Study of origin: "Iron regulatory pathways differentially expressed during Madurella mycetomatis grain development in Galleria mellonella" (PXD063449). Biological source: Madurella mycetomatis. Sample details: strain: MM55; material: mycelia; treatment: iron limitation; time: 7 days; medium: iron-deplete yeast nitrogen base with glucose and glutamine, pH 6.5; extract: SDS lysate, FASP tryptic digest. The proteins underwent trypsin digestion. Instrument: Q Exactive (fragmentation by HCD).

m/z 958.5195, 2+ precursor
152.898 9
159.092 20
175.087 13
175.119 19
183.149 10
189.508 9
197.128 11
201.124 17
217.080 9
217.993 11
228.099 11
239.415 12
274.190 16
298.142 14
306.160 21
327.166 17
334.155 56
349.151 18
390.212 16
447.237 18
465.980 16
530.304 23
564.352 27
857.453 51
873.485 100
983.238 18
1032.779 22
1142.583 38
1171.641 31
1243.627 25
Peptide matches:
#1 FWLLLTGEVPTEQQVR [almost certain, 99%]
Modified residues: none
Chemical formula: C89H138N22O25
Precursor mass error: +2.1 ppm
Bond coverage: 8 of 15
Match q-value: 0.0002
Specificity: one end was not made by the enzyme
Labelled peaks:
m/z 175.119: y1+
m/z 274.190: y2+
m/z 530.304: y4+
m/z 857.453: y7+
m/z 1142.583: y10+
m/z 1243.627: y11+
m/z 334.155: b2+
m/z 447.237: b3+
m/z 306.160: a2+
m/z 197.128: int VP
m/z 159.092: Imm-W